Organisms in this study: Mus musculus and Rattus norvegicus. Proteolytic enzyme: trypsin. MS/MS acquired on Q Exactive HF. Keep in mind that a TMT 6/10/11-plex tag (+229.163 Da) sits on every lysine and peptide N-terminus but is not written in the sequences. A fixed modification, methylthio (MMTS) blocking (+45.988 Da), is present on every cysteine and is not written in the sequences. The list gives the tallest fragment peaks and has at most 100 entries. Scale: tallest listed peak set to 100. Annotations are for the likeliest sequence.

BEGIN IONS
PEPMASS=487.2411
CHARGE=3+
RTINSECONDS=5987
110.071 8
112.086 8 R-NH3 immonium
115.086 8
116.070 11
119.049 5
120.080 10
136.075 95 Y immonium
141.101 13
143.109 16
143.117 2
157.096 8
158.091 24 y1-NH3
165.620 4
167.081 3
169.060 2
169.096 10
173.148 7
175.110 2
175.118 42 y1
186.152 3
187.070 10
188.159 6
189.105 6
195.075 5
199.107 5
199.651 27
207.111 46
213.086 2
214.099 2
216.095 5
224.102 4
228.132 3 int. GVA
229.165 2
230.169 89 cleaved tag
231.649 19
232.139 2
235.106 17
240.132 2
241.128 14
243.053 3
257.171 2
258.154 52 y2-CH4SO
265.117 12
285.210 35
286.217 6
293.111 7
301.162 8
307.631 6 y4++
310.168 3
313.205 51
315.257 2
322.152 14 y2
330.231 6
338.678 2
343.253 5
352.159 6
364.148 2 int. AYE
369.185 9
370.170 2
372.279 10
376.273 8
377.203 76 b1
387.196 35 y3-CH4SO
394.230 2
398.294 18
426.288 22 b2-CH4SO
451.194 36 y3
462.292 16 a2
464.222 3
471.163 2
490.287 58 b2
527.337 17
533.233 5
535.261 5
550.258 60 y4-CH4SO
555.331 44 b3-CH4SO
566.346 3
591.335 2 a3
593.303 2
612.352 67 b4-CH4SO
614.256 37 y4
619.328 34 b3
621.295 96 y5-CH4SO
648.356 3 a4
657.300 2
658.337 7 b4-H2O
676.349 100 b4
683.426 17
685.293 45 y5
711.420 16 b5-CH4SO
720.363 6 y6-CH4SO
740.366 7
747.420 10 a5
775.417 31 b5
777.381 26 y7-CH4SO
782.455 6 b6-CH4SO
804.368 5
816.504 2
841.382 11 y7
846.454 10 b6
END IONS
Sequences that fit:
- M(+15.99)IEGVAYEM(+15.99)R, 0.99
Theoretical neutral mass: 1458.7050 Da | Precursor error: -2.4 ppm | Backbone bonds with an ion: 9 of 9 | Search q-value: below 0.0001 | Measured neutral mass: 1458.701 Da | Order not shown by the fragments: none